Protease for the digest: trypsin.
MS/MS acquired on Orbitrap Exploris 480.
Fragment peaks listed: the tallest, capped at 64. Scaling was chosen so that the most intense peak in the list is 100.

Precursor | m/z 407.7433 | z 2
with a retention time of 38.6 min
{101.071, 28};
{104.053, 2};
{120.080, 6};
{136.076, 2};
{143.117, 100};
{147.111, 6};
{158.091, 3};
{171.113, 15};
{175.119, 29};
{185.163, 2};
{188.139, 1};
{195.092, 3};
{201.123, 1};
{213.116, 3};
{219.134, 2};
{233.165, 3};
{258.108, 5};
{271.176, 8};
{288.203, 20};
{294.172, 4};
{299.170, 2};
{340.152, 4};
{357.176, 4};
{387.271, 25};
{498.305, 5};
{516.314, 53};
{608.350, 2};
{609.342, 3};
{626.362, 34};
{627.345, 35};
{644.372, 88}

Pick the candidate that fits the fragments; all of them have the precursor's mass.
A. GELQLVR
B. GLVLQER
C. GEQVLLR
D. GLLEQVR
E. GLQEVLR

Result: E, GLQEVLR. b and y ions that find a matching peak: 2 for A, 3 for B, 2 for C, 3 for D and 7 for E.

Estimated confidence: 99%
Peak labels:
175.119,y1
288.203,y2
387.271,y3
516.314,y4
644.372,y5
171.113,b2
299.170,b3
158.091,y1-17
498.305,y4-18
626.362,y5-18
627.345,y5-17
143.117,a2
271.176,a3
258.108,int(QE)
357.176,int(QEV)
101.071,immonium Q